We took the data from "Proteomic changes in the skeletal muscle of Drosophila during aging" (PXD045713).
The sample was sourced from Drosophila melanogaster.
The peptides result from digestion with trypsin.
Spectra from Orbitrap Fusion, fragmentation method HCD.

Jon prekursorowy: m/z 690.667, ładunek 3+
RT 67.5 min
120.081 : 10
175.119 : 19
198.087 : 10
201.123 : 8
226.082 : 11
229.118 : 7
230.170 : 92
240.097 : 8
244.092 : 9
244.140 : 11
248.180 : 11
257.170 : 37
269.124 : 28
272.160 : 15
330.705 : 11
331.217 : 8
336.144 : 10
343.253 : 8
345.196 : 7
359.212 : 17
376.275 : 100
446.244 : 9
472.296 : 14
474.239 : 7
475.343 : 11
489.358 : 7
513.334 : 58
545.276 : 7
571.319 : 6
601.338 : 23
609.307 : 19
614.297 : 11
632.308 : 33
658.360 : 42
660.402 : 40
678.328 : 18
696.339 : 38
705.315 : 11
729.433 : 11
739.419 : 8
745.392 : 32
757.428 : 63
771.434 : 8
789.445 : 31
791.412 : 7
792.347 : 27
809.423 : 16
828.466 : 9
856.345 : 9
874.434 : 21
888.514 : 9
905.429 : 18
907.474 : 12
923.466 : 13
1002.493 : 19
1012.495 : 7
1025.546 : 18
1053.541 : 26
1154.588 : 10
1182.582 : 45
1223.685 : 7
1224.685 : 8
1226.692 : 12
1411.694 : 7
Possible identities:
1. [+229.1629]-EDASIEQVLSSSESGM[+15.9949]R, very high, 99%
Mods: a TMT 6/10/11-plex tag on the N-terminus and oxidation on M16
Molecular formula: C80[13C]4H141N22[15N]O35S
Share of listed intensity explained: 27%
Bonds covered: 9 of 16
What each peak is: 175.119 = y1, 856.345 = y8, 359.212 = b1, 474.239 = b2, 545.276 = b3, 632.308 = b4, 745.392 = b5, 874.434 = b6, 1002.493 = b7, 705.315 = y7-CH4SO, 792.347 = y8-CH4SO, 905.429 = y9-CH4SO, 614.297 = b4-H2O, 331.217 = a1, 446.244 = a2, 230.170 = cleaved tag